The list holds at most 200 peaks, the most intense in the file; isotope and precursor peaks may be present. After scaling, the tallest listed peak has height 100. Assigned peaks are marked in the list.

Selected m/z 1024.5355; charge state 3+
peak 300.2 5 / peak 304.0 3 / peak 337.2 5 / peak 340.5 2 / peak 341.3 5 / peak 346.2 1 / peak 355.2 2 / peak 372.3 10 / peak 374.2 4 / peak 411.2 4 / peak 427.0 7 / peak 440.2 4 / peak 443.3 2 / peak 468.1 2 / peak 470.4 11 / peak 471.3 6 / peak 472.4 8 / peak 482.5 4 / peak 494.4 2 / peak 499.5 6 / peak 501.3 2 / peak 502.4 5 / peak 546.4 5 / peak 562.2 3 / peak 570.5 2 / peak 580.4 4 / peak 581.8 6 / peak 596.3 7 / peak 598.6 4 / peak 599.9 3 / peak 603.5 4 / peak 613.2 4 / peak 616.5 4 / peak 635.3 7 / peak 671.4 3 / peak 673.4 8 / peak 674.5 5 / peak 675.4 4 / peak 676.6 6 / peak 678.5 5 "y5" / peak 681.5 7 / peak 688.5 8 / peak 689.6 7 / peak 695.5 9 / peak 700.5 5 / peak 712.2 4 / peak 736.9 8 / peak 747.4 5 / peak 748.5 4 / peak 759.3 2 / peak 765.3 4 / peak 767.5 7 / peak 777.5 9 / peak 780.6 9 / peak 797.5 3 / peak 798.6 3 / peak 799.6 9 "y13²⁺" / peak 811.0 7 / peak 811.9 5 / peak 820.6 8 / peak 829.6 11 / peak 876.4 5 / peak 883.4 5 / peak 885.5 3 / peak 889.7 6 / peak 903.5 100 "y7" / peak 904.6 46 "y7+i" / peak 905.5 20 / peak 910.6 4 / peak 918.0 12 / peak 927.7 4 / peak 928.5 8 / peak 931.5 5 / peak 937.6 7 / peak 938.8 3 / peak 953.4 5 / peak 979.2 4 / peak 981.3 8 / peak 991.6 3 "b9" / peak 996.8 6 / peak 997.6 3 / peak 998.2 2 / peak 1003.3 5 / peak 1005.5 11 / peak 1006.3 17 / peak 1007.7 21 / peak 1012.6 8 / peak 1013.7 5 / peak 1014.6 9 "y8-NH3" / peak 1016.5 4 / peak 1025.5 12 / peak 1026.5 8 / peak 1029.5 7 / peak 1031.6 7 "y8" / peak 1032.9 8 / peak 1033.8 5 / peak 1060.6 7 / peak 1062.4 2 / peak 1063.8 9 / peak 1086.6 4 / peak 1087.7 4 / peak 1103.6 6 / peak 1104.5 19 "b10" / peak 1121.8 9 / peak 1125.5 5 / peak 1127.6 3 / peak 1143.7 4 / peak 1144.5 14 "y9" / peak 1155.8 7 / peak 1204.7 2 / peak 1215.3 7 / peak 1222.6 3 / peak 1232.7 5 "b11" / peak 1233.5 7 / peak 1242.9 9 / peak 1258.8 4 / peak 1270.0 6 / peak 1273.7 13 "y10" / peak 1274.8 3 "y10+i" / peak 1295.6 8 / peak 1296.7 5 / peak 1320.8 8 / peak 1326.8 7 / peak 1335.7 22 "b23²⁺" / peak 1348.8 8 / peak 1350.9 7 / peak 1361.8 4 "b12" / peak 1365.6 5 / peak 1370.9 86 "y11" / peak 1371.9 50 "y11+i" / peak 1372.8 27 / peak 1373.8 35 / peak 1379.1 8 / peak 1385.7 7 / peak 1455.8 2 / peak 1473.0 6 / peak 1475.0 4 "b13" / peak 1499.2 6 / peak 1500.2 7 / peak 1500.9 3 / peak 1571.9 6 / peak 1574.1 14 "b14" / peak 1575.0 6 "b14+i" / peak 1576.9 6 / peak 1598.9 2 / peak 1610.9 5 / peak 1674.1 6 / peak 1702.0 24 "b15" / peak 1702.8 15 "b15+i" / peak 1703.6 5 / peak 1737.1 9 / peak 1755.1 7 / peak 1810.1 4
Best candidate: TESIKESESLKELVQPEIQPQEFLNR (prob. 99%)
PTMs: none | Elemental formula: C134H219N35O47 | Monoisotopic mass: 3070.5823 Da | Precursor mass error: +0.8 ppm | Explained intensity: 36% | Protein match: Caprin family member 2 (Caprin2, A0ABK0M449) | Position in protein: 352-377 | Protein's organism: Rattus norvegicus

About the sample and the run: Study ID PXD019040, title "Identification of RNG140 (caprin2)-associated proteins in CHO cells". Derived from Rattus norvegicus. enzyme=trypsin. For these measurements the instrument was LTQ Orbitrap Elite. Expect fragment mass errors of up to 0.5 m/z.